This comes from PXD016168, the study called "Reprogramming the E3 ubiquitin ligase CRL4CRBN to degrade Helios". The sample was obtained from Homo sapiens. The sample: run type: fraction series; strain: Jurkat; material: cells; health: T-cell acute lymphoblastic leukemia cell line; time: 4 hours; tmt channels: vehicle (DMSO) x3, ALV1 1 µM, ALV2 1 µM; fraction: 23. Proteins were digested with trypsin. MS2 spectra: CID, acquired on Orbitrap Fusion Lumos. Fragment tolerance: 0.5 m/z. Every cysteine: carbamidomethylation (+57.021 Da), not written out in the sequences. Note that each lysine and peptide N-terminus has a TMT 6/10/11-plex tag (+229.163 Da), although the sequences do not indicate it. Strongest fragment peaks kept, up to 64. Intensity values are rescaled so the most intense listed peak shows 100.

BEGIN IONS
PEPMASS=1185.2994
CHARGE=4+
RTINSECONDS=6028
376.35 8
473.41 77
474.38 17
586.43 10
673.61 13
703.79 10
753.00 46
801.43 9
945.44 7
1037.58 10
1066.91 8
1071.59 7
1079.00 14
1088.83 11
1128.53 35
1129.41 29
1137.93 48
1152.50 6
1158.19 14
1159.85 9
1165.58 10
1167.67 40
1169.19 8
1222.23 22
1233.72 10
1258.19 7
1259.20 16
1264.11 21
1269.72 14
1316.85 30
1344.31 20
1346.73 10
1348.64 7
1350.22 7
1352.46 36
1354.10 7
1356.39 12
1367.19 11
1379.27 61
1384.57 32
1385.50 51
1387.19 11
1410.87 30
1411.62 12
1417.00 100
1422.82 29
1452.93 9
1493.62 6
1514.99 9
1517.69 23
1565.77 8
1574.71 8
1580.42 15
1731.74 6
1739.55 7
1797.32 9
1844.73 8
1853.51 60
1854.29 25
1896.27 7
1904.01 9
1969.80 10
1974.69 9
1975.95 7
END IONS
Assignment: YVES[Phospho]DDEKPLDDETVNEDASNENSENDITMQSLPK (confidence 70%) / Y[Phospho]VESDDEKPLDDETVNEDASNENSENDITMQSLPK (confidence 5%)
Positional isomers that this scan does not fully resolve.
Measured neutral mass: 4737.168 Da
Fragment annotation (best match): 376.35 y1, 473.41 y2, 474.38 y2 iso1, 586.43 y3, 673.61 y4, 703.79 b8-H3PO4^2, 753.00 b8^2 or y11^2, 801.43 y5, 1037.58 b13^2, 1088.83 b15-H3PO4^2, 1137.93 b15^2, 1259.20 b17^2, 1316.85 b18^2, 1346.73 b20-H3PO4^2, 1352.46 b19^2, 1452.93 b21^2, 1731.74 b11-H3PO4, 1739.55 b26^2, 1844.73 b28-H2O^2 or b28-NH3^2, 1853.51 b28^2, 1904.01 b29^2, 1969.80 b30^2